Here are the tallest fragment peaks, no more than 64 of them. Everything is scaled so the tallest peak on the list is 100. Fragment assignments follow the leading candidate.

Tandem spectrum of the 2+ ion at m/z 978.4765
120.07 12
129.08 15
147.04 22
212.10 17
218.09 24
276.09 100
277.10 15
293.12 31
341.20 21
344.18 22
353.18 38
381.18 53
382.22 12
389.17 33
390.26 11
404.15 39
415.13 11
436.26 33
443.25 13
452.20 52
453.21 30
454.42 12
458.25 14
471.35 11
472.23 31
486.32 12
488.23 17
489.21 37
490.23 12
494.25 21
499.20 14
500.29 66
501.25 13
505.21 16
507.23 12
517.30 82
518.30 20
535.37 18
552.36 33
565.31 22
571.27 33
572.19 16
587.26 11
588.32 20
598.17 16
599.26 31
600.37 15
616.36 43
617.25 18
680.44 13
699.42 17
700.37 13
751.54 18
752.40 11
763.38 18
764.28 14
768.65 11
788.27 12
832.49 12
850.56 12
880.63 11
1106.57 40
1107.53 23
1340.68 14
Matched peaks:
- y1 +K, 147.04
- y2 +A, 218.09
- y3 +Y, 381.18
- y4 +L, 494.25
- y5 +A, 565.31
- y6 +D, 680.44
- y9 2+ +EEA, 505.21
- y10 +P, 1106.57
- y12 +FS, 1340.68
- b2 +GA, 129.08
- b3 +M[Oxidation], 276.09
- b4 +Q, 404.15
- b5 +L, 517.30
- b6 +V, 616.36
- b7 +F, 763.38
- b5-H2O, 499.20
- b5-NH3, 500.29
- b6-NH3, 599.26
- a5, 489.21
- a6, 588.32
- imm(F), 120.07
- y3 isotope, 382.22
- b5-NH3 isotope, 501.25
- b5 isotope, 518.30
- b6-NH3 isotope, 600.37
- b6 isotope, 617.25
- y10 isotope, 1107.53
Sequences that fit:
1) GAM[Oxidation]QLVFSPEEADALYAK (99%)
Formula: C87H134N20O29S
Matched intensity: 53%
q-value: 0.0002

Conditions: Species listed for the study: Rhizobium sp. Leaf68 and Sphingomonas sp. Leaf257. Enzyme: trypsin. MS2 spectra: HCD, acquired on Orbitrap Fusion. Low-resolution MS/MS; allow 0.5 m/z on fragment masses.